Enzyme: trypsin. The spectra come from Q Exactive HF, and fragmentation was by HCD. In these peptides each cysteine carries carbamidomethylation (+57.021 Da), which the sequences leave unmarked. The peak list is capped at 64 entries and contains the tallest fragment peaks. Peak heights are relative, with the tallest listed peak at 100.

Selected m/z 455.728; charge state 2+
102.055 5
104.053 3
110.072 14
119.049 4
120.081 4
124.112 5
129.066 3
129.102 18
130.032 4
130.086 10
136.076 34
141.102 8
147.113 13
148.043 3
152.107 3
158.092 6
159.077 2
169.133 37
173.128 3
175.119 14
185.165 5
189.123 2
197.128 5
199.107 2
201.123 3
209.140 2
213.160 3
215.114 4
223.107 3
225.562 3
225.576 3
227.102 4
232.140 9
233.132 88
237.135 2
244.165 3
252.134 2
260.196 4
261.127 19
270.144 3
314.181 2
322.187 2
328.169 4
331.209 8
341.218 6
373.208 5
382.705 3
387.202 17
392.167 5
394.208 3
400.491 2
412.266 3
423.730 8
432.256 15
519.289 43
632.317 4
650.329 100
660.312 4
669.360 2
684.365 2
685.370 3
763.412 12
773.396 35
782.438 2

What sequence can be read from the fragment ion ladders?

The precursor ion at m/z 455.728 carries charge 2+, so its neutral mass is 909.441 Da.

Beginning at water plus a proton (19.018), read the y ions from the C-terminus:
y1 175.119: +156.101 = R
y2 232.140: +57.021 = G
y3 331.209: +99.069 = V
y4 432.256: +101.047 = T
y5 519.289: +87.033 = S
y6 650.329: +131.040 = M
y7 763.412: +113.083 = L/I
Between the last y ion and the whole peptide (MH+): 147.04 = M(+15.99)

Starting from a proton (1.007), the b series reads from the N-terminus:
b2 261.127: +260.120 = a gap (could be L/I + M(+15.99), or P + Y, in either order)
b3 392.167: +131.040 = M

Record: peptide M(+15.99)IMSTVGR, matched; mass 909.441 Da, calculated. Caveat: nothing in these steps tells L from I.

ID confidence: 0.99
Fragment matches: y6 = 650.329 | a2 = 233.132 | y5 = 519.289 | b2 = 261.127 | y4 = 432.256 | y1 = 175.119 | y7 = 763.412 | y2 = 232.140 | prec-CH4SO^2 = 423.730 | y3 = 331.209 | y1-NH3 = 158.092 | b3 = 392.167 | b2-CH4SO = 197.128 | y7-H2O^2 = 373.208 | b3-CH4SO = 328.169 | y6-H2O = 632.317 | y2-NH3 = 215.114 | imm. M = 104.053 | internal TV = 201.123 | internal TV-CO = 173.128 | y3-NH3 = 314.181